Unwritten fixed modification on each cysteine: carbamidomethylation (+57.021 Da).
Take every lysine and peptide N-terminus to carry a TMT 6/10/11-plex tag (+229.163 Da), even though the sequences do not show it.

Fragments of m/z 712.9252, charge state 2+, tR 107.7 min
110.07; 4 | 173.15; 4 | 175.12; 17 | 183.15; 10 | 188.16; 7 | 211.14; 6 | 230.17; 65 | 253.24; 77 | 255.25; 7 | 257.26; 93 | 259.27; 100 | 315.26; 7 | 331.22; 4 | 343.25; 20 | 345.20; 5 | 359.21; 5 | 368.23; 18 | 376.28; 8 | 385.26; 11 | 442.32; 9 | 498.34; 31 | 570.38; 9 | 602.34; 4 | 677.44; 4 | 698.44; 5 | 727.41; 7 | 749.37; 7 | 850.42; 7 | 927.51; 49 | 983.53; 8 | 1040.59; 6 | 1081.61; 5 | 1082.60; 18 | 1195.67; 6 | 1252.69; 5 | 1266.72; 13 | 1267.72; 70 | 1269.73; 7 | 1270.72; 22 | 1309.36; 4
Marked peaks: y1 at 175.12 | cleaved tag at 230.17 | a1 at 315.26 | b1 at 343.25 | y3-NH3 at 368.23 | y3 at 385.26 | b2 at 442.32 | y4 at 498.34 | b3 at 570.38 | b4 at 698.44 | y7 at 727.41 | b7 at 927.51 | y9 at 983.53 | b8 at 1040.59 | y10 at 1082.60
First choice: LVQQGGDIPIR (high)
Precursor mass error: +0.6 ppm
Taxon: Mytilus galloprovincialis
Observed mass: 1423.836 Da

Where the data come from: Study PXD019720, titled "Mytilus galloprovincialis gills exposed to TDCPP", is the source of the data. The sample is from Mytilus galloprovincialis. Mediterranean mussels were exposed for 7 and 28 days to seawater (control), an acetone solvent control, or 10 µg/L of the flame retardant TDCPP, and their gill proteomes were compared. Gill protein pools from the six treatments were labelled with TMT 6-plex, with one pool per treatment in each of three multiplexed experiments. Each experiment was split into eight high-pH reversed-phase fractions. Sample conditions: run type: fraction series; material: gills; mixed conditions: control, solvent control (acetone) and TDCPP 10 µg/L at 7 and 28 days; extract: high pH reversed-phase peptide fraction; fraction: fraction 4. The protease here was trypsin. Instrument of acquisition: LTQ Orbitrap Elite.